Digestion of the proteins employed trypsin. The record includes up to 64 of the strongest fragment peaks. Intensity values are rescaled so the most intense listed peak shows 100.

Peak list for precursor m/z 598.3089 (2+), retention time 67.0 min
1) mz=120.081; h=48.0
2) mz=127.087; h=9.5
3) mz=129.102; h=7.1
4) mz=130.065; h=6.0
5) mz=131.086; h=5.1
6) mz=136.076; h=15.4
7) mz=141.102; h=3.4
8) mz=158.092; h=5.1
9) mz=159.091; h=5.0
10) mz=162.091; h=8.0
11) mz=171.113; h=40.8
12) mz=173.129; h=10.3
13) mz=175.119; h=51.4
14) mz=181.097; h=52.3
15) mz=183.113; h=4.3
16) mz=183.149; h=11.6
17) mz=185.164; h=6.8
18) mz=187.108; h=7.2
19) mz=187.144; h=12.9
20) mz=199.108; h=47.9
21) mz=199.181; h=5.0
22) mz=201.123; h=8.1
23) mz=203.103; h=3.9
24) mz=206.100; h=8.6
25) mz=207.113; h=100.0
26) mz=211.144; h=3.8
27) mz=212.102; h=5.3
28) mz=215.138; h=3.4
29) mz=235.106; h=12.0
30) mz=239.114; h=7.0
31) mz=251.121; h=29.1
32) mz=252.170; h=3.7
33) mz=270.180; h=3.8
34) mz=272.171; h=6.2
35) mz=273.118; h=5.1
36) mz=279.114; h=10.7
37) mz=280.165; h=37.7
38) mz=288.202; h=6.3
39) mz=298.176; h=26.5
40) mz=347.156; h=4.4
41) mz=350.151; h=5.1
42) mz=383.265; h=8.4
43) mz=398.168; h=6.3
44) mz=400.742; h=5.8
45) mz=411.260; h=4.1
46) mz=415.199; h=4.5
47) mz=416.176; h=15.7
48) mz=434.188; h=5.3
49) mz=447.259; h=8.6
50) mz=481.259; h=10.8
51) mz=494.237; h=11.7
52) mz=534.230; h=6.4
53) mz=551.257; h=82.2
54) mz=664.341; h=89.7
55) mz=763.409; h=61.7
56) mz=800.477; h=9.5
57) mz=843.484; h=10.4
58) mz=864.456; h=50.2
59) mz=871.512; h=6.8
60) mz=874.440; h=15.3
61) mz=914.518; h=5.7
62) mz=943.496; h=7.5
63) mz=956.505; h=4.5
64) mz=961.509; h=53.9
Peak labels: 175.119: y_1; 494.237: y_4; 551.257: y_5; 664.341: y_6; 763.409: y_7; 864.456: y_8; 961.509: y_9; 481.259: y_9²⁺; 235.106: b_2; 158.092: y_1-NH3; 273.118: y_2-NH3; 534.230: y_5-NH3; 943.496: y_9-H2O; 415.199: b_4-H2O; 207.113: a_2; 171.113: internal-IG; 173.129: internal-TV-CO; 181.097: internal-PT-H2O; 183.113: internal-TV-H2O; 199.108: internal-PT; 201.123: internal-TV; 270.180: internal-VIG; 280.165: internal-PTV-H2O; 298.176: internal-PTV; 411.260: internal-PTVI; 120.081: F immonium
Peptide: SFPTVIGGFDR (very high, 99%)
Precursor error: -0.1 ppm
Matched intensity: 73%
Bonds covered: 7 of 10
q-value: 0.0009
Taxon: Salpingoeca rosetta
Order not fixed by the main ion series: S1-F2, G8-D10